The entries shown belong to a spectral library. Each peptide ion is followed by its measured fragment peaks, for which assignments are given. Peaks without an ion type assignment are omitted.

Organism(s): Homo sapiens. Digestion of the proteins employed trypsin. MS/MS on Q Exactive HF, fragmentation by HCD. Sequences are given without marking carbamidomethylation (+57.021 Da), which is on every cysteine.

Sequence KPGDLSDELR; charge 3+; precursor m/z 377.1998
BEGIN PEAKS
175.119 100.0 = y(1)
270.108 36.3 = PGD internal
288.203 74.8 = y(2)
383.190 17.7 = PGDL internal
398.203 53.0 = b(4)
417.245 50.9 = y(3)
511.287 56.9 = b(5)
532.272 81.8 = y(4)
619.302 27.4 = y(5)
END PEAKS
Estimated confidence: 99%

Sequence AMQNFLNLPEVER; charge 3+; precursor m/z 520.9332
BEGIN PEAKS
101.071 4.2 = imm. Q
120.081 33.3 = imm. F
175.090 13.8 = a(2)
175.119 14.8 = y(1)
315.167 39.1 = y(5)^2+
403.228 14.1 = y(3)
532.272 18.4 = y(4)
575.223 4.2 = b(5)-NH3
592.254 11.6 = b(5)
629.324 100.0 = y(5)
856.448 15.9 = y(7)
END PEAKS
Estimated confidence: 99%

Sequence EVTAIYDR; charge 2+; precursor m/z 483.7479
BEGIN PEAKS
102.055 14.2 = a(1)
136.076 77.1 = imm. Y
145.097 22.7 = TA-CO internal
173.092 17.8 = TA internal
175.119 64.1 = y(1)
201.123 100.0 = a(2)
211.108 16.3 = b(2)-H2O
229.119 15.2 = b(2)
290.146 11.1 = y(2)
312.155 33.8 = b(3)-H2O
383.191 11.2 = b(4)-H2O
436.183 10.1 = y(3)-NH3
453.209 73.9 = y(3)
566.293 66.9 = y(4)
637.330 45.6 = y(5)
738.378 70.8 = y(6)
END PEAKS
Estimated confidence: 99%